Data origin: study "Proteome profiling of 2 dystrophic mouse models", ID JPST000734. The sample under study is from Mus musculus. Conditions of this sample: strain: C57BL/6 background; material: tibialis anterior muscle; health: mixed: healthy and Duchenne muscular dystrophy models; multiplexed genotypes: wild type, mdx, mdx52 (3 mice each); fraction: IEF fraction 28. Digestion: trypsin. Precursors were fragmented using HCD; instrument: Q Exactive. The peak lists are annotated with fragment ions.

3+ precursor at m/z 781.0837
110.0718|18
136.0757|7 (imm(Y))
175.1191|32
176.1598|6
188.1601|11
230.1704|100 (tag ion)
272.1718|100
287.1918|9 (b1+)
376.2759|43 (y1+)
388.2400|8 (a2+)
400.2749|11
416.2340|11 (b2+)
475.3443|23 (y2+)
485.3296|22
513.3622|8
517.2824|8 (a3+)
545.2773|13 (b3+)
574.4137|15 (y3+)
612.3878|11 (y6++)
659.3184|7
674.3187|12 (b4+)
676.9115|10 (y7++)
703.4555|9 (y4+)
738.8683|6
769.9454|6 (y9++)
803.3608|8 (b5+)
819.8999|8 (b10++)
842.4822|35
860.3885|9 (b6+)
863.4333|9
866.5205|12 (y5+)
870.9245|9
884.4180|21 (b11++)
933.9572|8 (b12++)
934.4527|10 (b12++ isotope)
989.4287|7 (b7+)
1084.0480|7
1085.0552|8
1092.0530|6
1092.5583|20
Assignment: [TMT6plex]-GEEEEGEEK[TMT6plex]YEVVK[TMT6plex], probability 99%
Formula: C94[13C]12H168N19[15N]3O36
Mass error: -0.5 ppm
Matched intensity: 54%
Bond coverage: 13 of 13
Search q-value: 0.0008
Source protein: Zinc finger protein 771 (Znf771, Q8BJ90)
Location: 25-38
Taxon: Mus musculus
Residues whose order the peaks leave open: none